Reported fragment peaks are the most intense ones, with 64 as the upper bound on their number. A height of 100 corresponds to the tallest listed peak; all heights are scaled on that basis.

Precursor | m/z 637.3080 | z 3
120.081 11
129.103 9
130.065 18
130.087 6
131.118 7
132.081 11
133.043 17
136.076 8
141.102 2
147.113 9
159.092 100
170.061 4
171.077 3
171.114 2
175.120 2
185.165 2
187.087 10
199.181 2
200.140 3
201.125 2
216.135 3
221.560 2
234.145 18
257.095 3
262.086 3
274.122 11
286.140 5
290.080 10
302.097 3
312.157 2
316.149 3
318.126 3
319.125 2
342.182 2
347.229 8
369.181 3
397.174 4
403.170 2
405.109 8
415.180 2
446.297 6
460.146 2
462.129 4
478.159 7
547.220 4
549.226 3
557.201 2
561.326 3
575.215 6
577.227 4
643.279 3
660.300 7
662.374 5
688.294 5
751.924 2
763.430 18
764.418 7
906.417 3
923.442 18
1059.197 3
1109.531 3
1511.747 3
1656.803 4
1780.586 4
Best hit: LC[+57.0215]EDGILWC[+57.0215]TTDVLSK, very high
Elemental formula: C82H132N20O28S2
Theoretical neutral mass: 1908.8961 Da
Matched intensity: 69%
Backbone bonds with an ion: 13 of 15
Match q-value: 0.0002
Protein match: Glycine dehydrogenase subunit 1 (gcvP1, S5ZVJ8)
Location: 402-417
Neutral mass: 1908.902 Da
Residues the ladder does not order: L1-C2, D4-G5
Annotation: 159.092 W immonium, 923.442 y8+, 763.430 y7+, 234.145 y2+, 133.043 C(cam) immonium, 274.122 b2+, 290.080 internal-C[+57.0215]E, 129.103 y1-H2O+, 147.113 y1+, 347.229 y3+, 405.109 internal-C[+57.0215]ED, 478.159 internal-C[+57.0215]TTD, 660.300 a6+, 575.215 b5+, 130.087 y1-NH3+, 446.297 y4+, 286.140 internal-DGI, 688.294 b6+, 662.374 y6+, 462.129 internal-C[+57.0215]EDG, 547.220 a5+, 316.149 internal-TDV, 302.097 internal-EDG, 216.135 y2-H2O+, 561.326 y5+, 1109.531 y9+, 262.086 internal-C[+57.0215]T, 906.417 y8-NH3+, 415.180 internal-EDGI, 171.114 internal-GI, 201.125 internal-LS, 557.201 b5-H2O+, 403.170 b3+

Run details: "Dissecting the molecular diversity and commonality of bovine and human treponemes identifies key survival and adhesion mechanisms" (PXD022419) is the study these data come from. Sample details: organism: Treponema pedis; material: cell pellet. The protease here was trypsin. What were the spectra measured on? Q Exactive.